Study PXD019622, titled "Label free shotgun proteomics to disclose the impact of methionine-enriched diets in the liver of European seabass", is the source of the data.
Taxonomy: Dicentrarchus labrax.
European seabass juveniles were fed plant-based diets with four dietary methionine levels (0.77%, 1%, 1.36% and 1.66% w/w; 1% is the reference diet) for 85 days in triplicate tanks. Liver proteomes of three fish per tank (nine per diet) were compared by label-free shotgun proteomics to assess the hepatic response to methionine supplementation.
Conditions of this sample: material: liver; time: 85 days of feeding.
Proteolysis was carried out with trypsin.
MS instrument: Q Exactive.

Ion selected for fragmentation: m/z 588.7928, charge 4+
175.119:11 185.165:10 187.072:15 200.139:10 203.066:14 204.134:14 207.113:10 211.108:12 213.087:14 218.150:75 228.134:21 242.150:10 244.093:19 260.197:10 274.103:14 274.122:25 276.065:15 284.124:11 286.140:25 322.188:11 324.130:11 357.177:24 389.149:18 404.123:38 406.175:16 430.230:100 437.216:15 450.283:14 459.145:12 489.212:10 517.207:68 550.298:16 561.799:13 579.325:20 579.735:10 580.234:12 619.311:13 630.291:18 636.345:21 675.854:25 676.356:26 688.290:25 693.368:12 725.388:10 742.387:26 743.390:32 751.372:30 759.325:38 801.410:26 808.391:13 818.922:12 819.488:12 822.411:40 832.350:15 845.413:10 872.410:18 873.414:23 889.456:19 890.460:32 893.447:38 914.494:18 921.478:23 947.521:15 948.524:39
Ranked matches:
* IC(cam)DQISDAVLDAHLKQDPDAK [0.99]
Calculated monoisotopic mass: 2351.1427 Da
Residues the ladder does not order: I1-C2, S6-D7, A12-H13, K15-D17, P18-D19, A20-K21
Interpreted peaks: 218.15 = y2, 430.23 = y4, 801.41 = y7, 914.49 = y8, 561.80 = y10^2, 619.31 = y11^2, 675.85 = y12^2, 725.39 = y13^2, 274.12 = b2, 389.15 = b3, 517.21 = b4, 630.29 = b5, 832.35 = b7, 200.14 = y2-18, 489.21 = a4, 274.10 = int SDA, 284.12 = int PDA, 286.14 = int DAV, 322.19 = int AHL, 324.13 = int DAH, 357.18 = int DQI, 404.12 = int C(cam)DQ, 437.22 = int LDAH, 450.28 = int AHLK, 676.36 = y12^2 13C